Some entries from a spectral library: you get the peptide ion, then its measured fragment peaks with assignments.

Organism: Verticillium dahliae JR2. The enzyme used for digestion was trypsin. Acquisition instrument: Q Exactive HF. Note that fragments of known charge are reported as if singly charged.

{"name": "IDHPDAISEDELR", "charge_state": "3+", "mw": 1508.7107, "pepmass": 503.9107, "masses": [110.072, 120.081, 129.102, 156.077, 158.092, 167.055, 175.119, 189.087, 213.087, 217.082, 245.077, 253.094, 271.177, 281.088, 284.125, 288.203, 299.062, 300.062, 348.167, 366.177, 386.214, 399.236, 416.037, 417.247, 421.184, 532.273, 536.211, 560.246, 578.257, 614.305, 621.301, 631.283, 643.301, 649.295, 661.317, 730.335, 734.382, 748.348, 762.374, 831.404], "heights": [17, 5, 6, 5, 6, 5, 27, 12, 6, 10, 8, 10, 6, 4, 11, 39, 11, 12, 6, 42, 8, 4, 6, 33, 7, 65, 5, 4, 30, 4, 26, 7, 13, 76, 34, 12, 10, 100, 14, 6], "annotation": ["imm. H", "", "", "", "y1-NH3", "", "y1", "int SE-CO", "int PD", "int SE", "int ED", "int DH", "y2-NH3", "", "int PDA", "y2", "", "", "b3-H2O", "b3", "", "y3-H2O", "", "y3", "int HPDA", "y4", "", "b5-H2O", "b5", "", "a6", "b6-H2O", "y5-H2O", "b6", "y5", "y6-H2O", "a7", "y6", "b7", "b8-H2O"]}
Estimated confidence: confident, 99%

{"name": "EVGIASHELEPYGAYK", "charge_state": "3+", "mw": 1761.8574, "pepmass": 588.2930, "masses": [129.103, 130.086, 136.076, 138.092, 143.118, 147.113, 156.102, 175.119, 183.113, 201.124, 211.107, 222.146, 225.098, 233.129, 267.107, 278.124, 296.135, 310.175, 318.145, 353.220, 381.213, 389.182, 413.266, 425.178, 438.235, 538.262, 574.331, 595.281, 601.299, 667.302, 698.351, 702.398, 708.364, 805.382, 809.383, 827.398, 837.403, 940.474, 1069.511, 1206.589], "heights": [38, 16, 45, 7, 57, 29, 7, 9, 72, 86, 26, 7, 16, 14, 6, 7, 16, 31, 15, 35, 16, 7, 9, 21, 30, 18, 7, 9, 7, 18, 100, 13, 6, 9, 9, 7, 23, 34, 22, 7], "annotation": ["y1-H2O", "y1-NH3", "imm. Y", "", "", "y1", "", "", "", "a2", "b2-H2O", "", "int SH", "", "int HE", "int ASH-H2O", "int ASH", "y2", "int PYG", "", "y3", "int PYGA", "", "int ASHE", "y4", "", "", "y10-NH3++", "y5", "", "y6", "", "", "b8-H2O", "y7-H2O", "y7", "", "y8", "y9", "y10"]}
Estimated confidence: confident, 99%

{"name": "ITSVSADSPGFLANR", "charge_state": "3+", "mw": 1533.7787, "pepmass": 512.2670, "masses": [110.071, 120.081, 129.102, 130.086, 136.076, 143.118, 147.113, 155.081, 157.134, 158.092, 159.092, 159.113, 171.077, 173.128, 175.119, 185.129, 187.145, 197.129, 215.139, 235.107, 242.186, 254.212, 284.160, 304.162, 360.198, 415.194, 432.219, 473.283, 531.286, 555.360, 620.357, 668.440, 677.374, 706.877, 724.330, 774.425, 882.451, 910.403, 1023.578, 1352.490], "heights": [20, 100, 48, 18, 63, 50, 22, 31, 37, 16, 21, 16, 27, 19, 74, 25, 31, 32, 44, 21, 23, 30, 23, 18, 38, 17, 55, 34, 19, 28, 32, 32, 73, 22, 15, 43, 24, 15, 73, 16], "annotation": ["", "imm. F", "", "", "", "", "", "int PG", "int LA-CO", "y1-NH3", "", "", "", "", "y1", "int LA", "a2", "b2-H2O", "b2", "", "", "", "b3-H2O", "", "y3", "", "", "y4", "", "", "y5", "", "y6", "", "", "y7", "", "", "", ""]}
Estimated confidence: confident, 99%

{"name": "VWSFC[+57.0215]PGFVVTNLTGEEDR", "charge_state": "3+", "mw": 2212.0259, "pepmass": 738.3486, "masses": [155.081, 159.092, 175.119, 187.087, 187.144, 213.087, 216.097, 258.160, 274.154, 286.155, 290.145, 302.150, 373.179, 373.225, 401.218, 419.185, 462.179, 500.284, 605.253, 662.278, 680.287, 706.301, 742.337, 819.385, 834.361, 916.394, 933.430, 963.405, 981.420, 1017.446, 1034.474, 1049.435, 1080.490, 1116.504, 1133.545, 1164.464, 1165.452, 1232.605, 1261.515, 1333.917], "heights": [8, 12, 29, 10, 26, 9, 10, 22, 10, 26, 14, 17, 5, 11, 16, 9, 8, 9, 61, 7, 8, 100, 14, 34, 18, 9, 50, 8, 19, 12, 74, 18, 14, 8, 24, 15, 5, 7, 57, 8], "annotation": ["int PG", "imm. W", "y1", "", "", "", "int TN", "a2", "", "b2", "y2", "int PGF", "", "", "int PGFV", "y3", "int FC[+57.0215]PG", "int PGFVV", "y5", "b5-H2O", "b5", "y6", "", "y7", "b7", "y8-NH3", "y8", "", "b8", "y9-NH3", "y9", "", "b9", "", "y10", "", "", "y11", "", ""]}
Estimated confidence: confident, 99%